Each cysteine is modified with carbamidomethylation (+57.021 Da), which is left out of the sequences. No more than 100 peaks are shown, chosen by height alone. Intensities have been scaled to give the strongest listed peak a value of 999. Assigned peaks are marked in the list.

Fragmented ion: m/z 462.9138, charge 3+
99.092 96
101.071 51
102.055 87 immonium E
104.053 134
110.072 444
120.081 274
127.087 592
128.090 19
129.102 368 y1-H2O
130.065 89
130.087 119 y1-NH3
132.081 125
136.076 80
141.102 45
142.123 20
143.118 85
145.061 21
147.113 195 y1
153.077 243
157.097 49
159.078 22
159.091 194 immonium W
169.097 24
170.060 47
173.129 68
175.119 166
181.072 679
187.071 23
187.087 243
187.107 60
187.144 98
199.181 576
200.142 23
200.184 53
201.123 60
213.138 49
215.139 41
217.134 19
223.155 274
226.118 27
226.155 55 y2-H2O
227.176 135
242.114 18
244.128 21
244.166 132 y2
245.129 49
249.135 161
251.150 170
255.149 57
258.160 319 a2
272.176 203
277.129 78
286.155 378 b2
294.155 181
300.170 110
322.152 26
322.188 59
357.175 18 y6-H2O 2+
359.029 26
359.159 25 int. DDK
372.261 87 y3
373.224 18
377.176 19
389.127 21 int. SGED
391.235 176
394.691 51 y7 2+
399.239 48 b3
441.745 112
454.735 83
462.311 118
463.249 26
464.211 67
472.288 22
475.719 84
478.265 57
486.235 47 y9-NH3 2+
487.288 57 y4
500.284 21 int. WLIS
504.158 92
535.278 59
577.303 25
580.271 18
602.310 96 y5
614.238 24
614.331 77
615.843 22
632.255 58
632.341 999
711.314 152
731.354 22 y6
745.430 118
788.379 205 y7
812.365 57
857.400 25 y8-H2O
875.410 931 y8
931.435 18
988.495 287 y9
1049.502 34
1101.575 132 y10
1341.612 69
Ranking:
  VWLISGEDDKPK	99%
Formula: C63H99N15O20
Theoretical neutral mass: 1385.7191 Da
Precursor error: +0.4 ppm
Matched intensity: 31%
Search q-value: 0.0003
Protein match: WD repeat-containing protein 54 beta-propeller domain-containing protein (NEMVEDRAFT_v1g166198, A7S438)
Location: 271-282
Measured neutral mass: 1385.720 Da
Order not fixed by the main ion series: V1-W2

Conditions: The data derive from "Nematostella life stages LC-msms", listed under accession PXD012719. Taxon: Nematostella vectensis. The proteins had been digested by trypsin. Instrument of acquisition: Q Exactive. Processing: isotope clusters collapsed and converted to charge 1; other peaks left as measured.